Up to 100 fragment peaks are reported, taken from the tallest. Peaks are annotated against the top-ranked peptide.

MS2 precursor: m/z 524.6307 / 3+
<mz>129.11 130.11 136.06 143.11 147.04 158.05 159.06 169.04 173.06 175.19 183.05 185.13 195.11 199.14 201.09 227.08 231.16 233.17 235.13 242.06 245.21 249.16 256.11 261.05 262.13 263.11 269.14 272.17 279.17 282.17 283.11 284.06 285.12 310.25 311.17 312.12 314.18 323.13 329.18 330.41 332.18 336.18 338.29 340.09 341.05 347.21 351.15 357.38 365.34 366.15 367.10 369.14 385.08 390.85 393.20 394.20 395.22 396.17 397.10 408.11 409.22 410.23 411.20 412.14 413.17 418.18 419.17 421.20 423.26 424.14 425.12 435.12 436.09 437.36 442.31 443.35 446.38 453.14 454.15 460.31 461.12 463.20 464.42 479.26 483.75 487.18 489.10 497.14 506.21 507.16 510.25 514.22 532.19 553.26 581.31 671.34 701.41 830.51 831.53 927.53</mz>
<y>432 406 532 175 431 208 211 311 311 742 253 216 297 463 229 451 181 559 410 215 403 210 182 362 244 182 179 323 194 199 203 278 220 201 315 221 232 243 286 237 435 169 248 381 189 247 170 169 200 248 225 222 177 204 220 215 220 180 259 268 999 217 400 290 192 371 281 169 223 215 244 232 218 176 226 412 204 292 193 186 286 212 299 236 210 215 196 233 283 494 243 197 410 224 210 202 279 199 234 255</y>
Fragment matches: {"147.04": "y1 +K", "347.21": "y3 +SI", "418.18": "y4 +A", "701.41": "y6 +LK(+42.01)", "830.51": "y7 +E", "927.53": "y8 +P", "464.42": "y8(2+)", "261.05": "b2 +M(+15.99)I", "332.18": "b3 +A", "461.12": "b4 +E", "532.19": "b5 +A", "129.11": "y1-18", "329.18": "y3-18", "514.22": "b5-18", "233.17": "a2"}
Best match: M(+15.99)IAEAIPELK(+42.01)ASIK - 0.99
Mass error: +4.0 ppm
Bond coverage: 10 of 13
Protein: Malate dehydrogenase, mitochondrial (Mdh2, P08249)
Neutral mass: 1570.870 Da

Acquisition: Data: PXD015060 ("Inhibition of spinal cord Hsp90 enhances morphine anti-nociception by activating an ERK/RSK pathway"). The sample comes from Mus musculus. The sample: material: spinal cord lysate; extract: SDS-PAGE gel slice, in-gel trypsin digest. Tandem mass spectra were obtained on Orbitrap Fusion Lumos. Fragments were measured at unit resolution, so match them within 0.5 m/z.